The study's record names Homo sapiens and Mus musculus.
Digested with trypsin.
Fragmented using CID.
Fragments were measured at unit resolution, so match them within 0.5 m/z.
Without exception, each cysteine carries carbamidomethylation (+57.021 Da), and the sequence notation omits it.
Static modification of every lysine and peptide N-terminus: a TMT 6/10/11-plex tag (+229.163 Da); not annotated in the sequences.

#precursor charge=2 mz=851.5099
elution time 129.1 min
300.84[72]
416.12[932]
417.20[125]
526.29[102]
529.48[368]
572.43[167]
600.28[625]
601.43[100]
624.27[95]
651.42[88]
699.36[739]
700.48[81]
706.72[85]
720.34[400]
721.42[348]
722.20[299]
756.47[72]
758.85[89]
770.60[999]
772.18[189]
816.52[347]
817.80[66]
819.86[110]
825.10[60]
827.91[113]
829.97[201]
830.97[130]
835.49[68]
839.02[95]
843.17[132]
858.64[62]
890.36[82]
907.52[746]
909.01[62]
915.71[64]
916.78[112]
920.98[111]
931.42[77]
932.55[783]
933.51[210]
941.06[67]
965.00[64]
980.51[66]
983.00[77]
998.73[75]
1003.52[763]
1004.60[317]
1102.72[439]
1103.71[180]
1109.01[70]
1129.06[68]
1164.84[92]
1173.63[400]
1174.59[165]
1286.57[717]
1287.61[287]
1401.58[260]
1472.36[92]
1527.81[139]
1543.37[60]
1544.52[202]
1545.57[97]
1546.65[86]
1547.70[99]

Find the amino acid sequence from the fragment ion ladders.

The precursor's neutral mass is 1701.005 Da, given m/z 851.5099 and charge 2+.

y ions read from the C-terminal end; the starting point is water plus a proton (19.018):
y? 651.42: +632.40 = an unresolved gap
y? 835.49: +184.07 = tentatively A + L/I, or P + S, order unknown
y? 932.55: +97.06 = P
y? 1003.52: +70.97 = A
y? 1102.72: +99.20 = V
y? 1173.63: +70.91 = A
y? 1286.57: +112.94 = L/I
y? 1401.58: +115.01 = D
Remainder from the last y ion to MH+: 300.43 = A with the terminal +229.16

b series, N-terminal end first, starting from the mass of a proton (1.007):
b? 416.12: +415.11 = tentatively W, or A + D, or E + G, or S + V, after taking off the terminal +229.16, order unknown
b? 529.48: +113.36 = L/I
b? 600.28: +70.80 = A
b? 699.36: +99.08 = V
b? 770.60: +71.24 = A
b? 980.51: +209.91 = tentatively L/I + P, order unknown
b? 1164.84: +184.33 = tentatively A + L/I, or P + S, order unknown
b? 1527.81: +362.97 = an unresolved gap
The gap from the last b ion to the whole peptide (MH+, less water) is 156.19, which corresponds to R

From b 980.51, y 835.49 and the neutral mass: 112.98 = L/I
From b 980.51, y 651.42 and the neutral mass: 71.09 = A
From b 1164.84, y 651.42 and the neutral mass: 113.24 = L/I

Sequence with mass gaps: ADLAVAPLAL[362.97 Da]R. Each L may be isoleucine.

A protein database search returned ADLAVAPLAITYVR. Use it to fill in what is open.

TYV weighs 363.179, for the gap of 362.97.
Total: 1701.003 Da calculated, 1701.005 Da from the precursor.

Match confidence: 0.99
Ion assignments: 651.42 y5 | 835.49 y7 | 932.55 y8 | 1003.52 y9 | 1102.72 y10 | 1173.63 y11 | 1286.57 y12 | 1401.58 y13 | 416.12 b2 | 529.48 b3 | 600.28 b4 | 699.36 b5 | 770.60 b6 | 980.51 b8 | 1164.84 b10 | 1527.81 b13 | 572.43 a4 | 417.20 b2 isotope | 601.43 b4 isotope | 700.48 b5 isotope | 933.51 y8 isotope | 1004.60 y9 isotope | 1103.71 y10 isotope | 1174.59 y11 isotope | 1287.61 y12 isotope